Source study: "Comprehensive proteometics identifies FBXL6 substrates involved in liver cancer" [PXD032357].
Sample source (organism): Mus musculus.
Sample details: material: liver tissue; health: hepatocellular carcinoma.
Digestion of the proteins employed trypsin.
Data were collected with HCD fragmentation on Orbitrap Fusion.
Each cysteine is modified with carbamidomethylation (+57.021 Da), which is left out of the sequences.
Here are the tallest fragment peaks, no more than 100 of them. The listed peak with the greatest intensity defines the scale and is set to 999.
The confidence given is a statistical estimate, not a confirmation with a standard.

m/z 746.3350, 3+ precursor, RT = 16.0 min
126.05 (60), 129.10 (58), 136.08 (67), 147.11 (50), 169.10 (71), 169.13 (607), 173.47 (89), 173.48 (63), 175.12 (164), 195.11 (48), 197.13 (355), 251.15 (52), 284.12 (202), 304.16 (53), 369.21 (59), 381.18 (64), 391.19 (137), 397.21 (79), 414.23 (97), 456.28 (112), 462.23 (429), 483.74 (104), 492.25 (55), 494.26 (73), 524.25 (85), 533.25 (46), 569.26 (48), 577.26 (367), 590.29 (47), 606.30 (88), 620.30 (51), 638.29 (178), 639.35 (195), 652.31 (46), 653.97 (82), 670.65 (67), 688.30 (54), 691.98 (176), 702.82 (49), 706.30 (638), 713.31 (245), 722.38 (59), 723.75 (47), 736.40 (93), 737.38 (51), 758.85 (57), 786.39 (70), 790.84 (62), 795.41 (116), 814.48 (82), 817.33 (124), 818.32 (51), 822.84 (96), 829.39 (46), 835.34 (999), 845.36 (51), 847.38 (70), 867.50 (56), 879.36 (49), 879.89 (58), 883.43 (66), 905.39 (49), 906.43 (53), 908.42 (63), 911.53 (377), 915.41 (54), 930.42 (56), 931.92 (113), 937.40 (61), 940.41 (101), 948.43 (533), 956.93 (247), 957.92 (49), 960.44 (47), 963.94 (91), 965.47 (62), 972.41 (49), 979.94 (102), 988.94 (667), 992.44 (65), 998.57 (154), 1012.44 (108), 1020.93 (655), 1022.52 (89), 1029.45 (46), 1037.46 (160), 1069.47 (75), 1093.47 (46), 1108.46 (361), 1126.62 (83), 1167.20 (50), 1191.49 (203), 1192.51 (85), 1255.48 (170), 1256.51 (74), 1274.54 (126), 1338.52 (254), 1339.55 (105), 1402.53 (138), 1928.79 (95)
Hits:
1) VPPADLK[GG]M[Oxidation]M[Oxidation]CLEEDASER - 0.99
Error: +1.0 ppm; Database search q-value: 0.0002; Residues the ladder does not order: A4-L6
Peak assignments:
m/z 835.34: y7
m/z 988.94: y16-64(2+)
m/z 1020.93: y16(2+)
m/z 706.30: y6
m/z 169.13: a2
m/z 948.43: y8
m/z 462.23: y4
m/z 577.26: y5
m/z 1108.46: y9
m/z 197.13: b2
m/z 713.31: y17(3+)
m/z 284.12: int(PAD)
m/z 639.35: int(PADLK[GG])
m/z 175.12: y1
m/z 1037.46: y17-64(2+)
m/z 1402.53: y11
m/z 391.19: y3
m/z 817.33: y7-18
m/z 940.41: y15-64(2+)
m/z 822.84: y12(2+)
m/z 736.40: int(PPADLK[GG])
m/z 397.21: int(PADL)
m/z 1069.47: y17(2+)
m/z 494.26: int(PPADL)
m/z 169.10: int(PA)
m/z 786.39: int(PADLK[GG]M[Oxidation])
m/z 381.18: int(PPAD)
m/z 965.47: b8-17
m/z 790.84: y12-64(2+)
m/z 930.42: y8-18
m/z 304.16: y2
m/z 818.32: y7-17
m/z 972.41: y15(2+)
m/z 195.11: int(PP)